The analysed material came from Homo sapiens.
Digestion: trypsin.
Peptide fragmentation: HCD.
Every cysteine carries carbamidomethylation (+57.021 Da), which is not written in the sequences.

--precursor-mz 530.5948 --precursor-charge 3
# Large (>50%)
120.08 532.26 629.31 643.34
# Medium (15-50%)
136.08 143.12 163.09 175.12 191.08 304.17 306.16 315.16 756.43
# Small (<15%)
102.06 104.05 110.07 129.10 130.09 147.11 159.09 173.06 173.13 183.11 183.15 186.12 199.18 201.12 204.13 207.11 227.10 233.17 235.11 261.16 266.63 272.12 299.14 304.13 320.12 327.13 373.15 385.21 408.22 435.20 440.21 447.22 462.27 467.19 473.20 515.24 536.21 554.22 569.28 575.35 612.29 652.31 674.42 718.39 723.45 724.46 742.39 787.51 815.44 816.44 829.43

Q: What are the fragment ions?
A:
175.12,y1+
306.16,y2+
435.20,y3+
532.26,y4+
266.63,y4++
629.31,y5+
315.16,y5++
742.39,y6+
829.43,y7+
235.11,b2+
612.29,y5-NH3+
304.13,b3-H2O+
467.19,b4-H2O+
207.11,a2+
173.13,internal LS-CO
183.11,internal LS-H2O
201.12,internal LS
227.10,internal PE
299.14,internal YY-CO
327.13,internal YY
102.06,Imm-E
104.05,Imm-M
120.08,Imm-F
136.08,Imm-Y

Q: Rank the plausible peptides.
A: FSSYYLSLPPEMR (very strong)

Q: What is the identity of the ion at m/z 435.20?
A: m/z 435.20 is assigned as y3+, that is, the last 3 residues (EMR), charge 1+.

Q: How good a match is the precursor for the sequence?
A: The mass error is +1.9 ppm, as the calculated m/z is 530.5938.